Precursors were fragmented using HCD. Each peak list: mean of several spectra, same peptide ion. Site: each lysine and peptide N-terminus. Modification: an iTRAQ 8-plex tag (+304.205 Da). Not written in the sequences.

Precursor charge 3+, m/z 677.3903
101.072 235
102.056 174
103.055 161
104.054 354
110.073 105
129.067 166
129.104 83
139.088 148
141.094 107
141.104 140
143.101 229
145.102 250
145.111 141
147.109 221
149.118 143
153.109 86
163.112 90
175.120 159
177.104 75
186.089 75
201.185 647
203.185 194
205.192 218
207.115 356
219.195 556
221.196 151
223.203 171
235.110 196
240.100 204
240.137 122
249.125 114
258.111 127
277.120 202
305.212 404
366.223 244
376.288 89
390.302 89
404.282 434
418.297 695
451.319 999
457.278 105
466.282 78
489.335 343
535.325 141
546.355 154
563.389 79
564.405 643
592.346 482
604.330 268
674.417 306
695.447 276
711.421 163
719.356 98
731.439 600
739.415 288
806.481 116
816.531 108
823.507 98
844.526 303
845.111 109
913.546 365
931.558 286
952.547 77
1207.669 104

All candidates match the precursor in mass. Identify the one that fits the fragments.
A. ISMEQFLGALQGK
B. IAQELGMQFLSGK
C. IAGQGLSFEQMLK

Candidate C.

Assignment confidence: confident, 99%
Assigned peaks: 101.072: Imm-Q | 102.056: Imm-E | 104.054: Imm-M | 305.212: intact tag | 390.302: a1 | 418.297: b1 | 451.319: y1 | 489.335: b2 | 546.355: b3 | 564.405: y2 | 674.417: b4 | 695.447: y3 | 731.439: b5 | 806.481: y4-NH3 | 816.531: a6 | 823.507: y4 | 844.526: b6 | 913.546: b7-H2O | 931.558: b7 | 952.547: y5 | 1207.669: b9